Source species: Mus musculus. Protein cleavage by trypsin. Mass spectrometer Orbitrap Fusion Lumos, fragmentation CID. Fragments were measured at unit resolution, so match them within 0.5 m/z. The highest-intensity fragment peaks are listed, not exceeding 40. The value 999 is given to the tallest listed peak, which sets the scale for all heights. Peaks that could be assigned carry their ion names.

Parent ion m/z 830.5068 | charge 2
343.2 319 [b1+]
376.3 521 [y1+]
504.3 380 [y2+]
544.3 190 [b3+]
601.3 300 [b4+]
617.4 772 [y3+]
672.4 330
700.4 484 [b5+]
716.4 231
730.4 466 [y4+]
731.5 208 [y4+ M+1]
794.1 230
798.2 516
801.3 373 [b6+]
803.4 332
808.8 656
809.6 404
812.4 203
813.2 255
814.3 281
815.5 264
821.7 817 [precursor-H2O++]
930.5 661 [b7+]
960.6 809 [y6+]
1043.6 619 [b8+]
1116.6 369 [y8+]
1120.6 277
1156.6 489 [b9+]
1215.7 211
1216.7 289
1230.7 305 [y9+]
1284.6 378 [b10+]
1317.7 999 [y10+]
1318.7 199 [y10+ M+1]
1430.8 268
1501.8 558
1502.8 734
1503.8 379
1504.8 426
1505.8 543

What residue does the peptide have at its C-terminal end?
Lysine, K.

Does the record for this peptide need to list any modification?
Yes: a TMT 6/10/11-plex tag on the N-terminus and a TMT 6/10/11-plex tag on K11.

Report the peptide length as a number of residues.
It has 11 residues.

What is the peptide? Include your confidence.
(tmt)-LSNGVTEILQK(tmt)
Confidence in the match: 0.99
Could also be: none found

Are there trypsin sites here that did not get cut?
None present.

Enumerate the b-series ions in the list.
b1, b3, b4, b5, b6, b7, b8, b9 and b10.

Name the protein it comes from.
Vacuolar protein sorting-associated protein 41 homolog (Vps41, Q5KU39), residues 34 to 44.

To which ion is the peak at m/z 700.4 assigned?
Ion: b5+. m/z: 700.4. Corresponds to the first 5 residues (LSNGV), charge 1+.